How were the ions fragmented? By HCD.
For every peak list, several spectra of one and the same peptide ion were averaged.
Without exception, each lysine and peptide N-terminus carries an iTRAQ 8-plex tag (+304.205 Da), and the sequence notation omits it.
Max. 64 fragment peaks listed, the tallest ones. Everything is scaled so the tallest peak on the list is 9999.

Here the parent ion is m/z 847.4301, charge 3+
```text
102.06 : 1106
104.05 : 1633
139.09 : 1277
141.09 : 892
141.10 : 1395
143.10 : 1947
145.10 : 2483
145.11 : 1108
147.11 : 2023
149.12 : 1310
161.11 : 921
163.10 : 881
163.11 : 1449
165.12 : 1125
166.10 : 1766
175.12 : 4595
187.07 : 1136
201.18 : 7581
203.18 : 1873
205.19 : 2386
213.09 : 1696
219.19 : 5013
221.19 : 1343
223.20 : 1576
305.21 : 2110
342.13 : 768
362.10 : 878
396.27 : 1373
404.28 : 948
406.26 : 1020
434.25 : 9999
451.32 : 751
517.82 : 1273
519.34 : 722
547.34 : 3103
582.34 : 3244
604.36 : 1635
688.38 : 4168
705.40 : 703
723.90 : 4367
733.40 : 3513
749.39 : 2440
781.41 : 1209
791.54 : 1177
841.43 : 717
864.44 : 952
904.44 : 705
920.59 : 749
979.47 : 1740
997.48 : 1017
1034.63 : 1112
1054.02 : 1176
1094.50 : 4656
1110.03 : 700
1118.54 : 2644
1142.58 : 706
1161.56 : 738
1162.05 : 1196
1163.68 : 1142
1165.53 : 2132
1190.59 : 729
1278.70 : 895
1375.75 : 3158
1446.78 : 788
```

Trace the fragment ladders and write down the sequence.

The precursor at m/z 847.4301, charge 3+, has a neutral mass of 2539.268 Da.

y series, C-terminal end first, starting from the mass of water plus a proton (19.018):
y1 175.12: +156.10 = R
y ion 791.54: +616.42 = an open gap
y ion 920.59: +129.05 = E
y ion 1034.63: +114.04 = N
y ion 1163.68: +129.05 = E
y ion 1278.70: +115.02 = D
y ion 1375.75: +97.05 = P
y ion 1446.78: +71.03 = A
Mass difference, last y ion to MH+: 1093.50 = an open gap

b fragments, read from the N-terminus, starting with one proton (1.007):
b1 434.25: +433.24 = E with the terminal +304.21
b2 547.34: +113.09 = L/I
b3 604.36: +57.02 = G
b4 733.40: +129.04 = E
b5 864.44: +131.04 = M
b6 979.47: +115.03 = D
b7 1094.50: +115.03 = D
b8 1165.53: +71.03 = A

That gives ELGEMDDAPDENE[616.42]R; these steps do not settle the rest. L = Leu or Ile.

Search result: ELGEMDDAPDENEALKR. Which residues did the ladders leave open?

Gap 616.42 -> ALK(itraq8) (616.422)
The peptide's calculated mass is 2539.269 Da.

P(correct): 99%
Explained peaks:
y1+: 175.12
y4+: 791.54
y4++: 396.27
y5+: 920.59
y6+: 1034.63
y6++: 517.82
y7+: 1163.68
y7++: 582.34
y8+: 1278.70
y9+: 1375.75
y9++: 688.38
y10+: 1446.78
y10++: 723.90
y11++: 781.41
y13++: 904.44
y15++: 997.48
y16++: 1054.02
b1+: 434.25
b2+: 547.34
b3+: 604.36
b4+: 733.40
b5+: 864.44
b6+: 979.47
b7+: 1094.50
b8+: 1165.53
a1+: 406.26
a2+: 519.34
a4+: 705.40
precursor-H2O+++: 841.43
internal GE: 187.07
internal PD: 213.09
internal PDE: 342.13
internal MDD: 362.10
immonium E: 102.06
immonium M: 104.05
cleaved tag: 305.21